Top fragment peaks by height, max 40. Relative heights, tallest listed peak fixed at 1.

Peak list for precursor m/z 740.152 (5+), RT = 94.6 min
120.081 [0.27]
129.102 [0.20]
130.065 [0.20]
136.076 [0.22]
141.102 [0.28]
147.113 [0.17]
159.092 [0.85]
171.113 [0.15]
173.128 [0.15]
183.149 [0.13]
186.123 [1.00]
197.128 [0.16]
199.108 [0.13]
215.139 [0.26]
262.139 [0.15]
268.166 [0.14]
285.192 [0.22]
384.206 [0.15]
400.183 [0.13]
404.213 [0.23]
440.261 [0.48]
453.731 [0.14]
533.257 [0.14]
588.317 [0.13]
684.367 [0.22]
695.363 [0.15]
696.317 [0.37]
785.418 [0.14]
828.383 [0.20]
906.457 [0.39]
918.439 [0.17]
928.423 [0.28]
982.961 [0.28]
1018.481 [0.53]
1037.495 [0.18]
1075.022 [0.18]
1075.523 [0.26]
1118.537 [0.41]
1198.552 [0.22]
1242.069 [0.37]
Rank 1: [+57.0215]-KVPTSNTEGGWSC[+57.0215]SLAEYIRHNDMPIYEAADK - 80%; else K[+57.0215]VPTSNTEGGWSC[+57.0215]SLAEYIRHNDMPIYEAADK - 5%
Interpreted peaks (first sequence): 186.123 -> b1 | 159.092 -> imm. W | 1018.481 -> y17 2+ | 1118.537 -> y19 2+ | 906.457 -> y8 | 1242.069 -> y21 2+ | 696.317 -> y6 | 928.423 -> y24 3+ | 982.961 -> y16 2+ | 1075.523 -> y18 2+ 13C | 404.213 -> y4 | 136.076 -> imm. Y | 1198.552 -> y20 2+ | 285.192 -> b2 | 684.367 -> b6 | 129.102 -> y1-H2O | 828.383 -> y21 3+ | 1037.495 -> y9 | 1075.022 -> y18 2+ | 147.113 -> y1 | 918.439 -> y15 2+ | 197.128 -> VP internal | 262.139 -> y2 | 384.206 -> b7-H2O 2+ | 171.113 -> PT-CO internal | 533.257 -> y5 | 453.731 -> y8 2+ | 785.418 -> b7 | 268.166 -> b2-NH3 | 400.183 -> PTSN internal | 199.108 -> PT internal

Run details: Peptides were generated by digestion with trypsin. Tandem mass spectra were obtained on Orbitrap Exploris 480 by means of HCD fragmentation.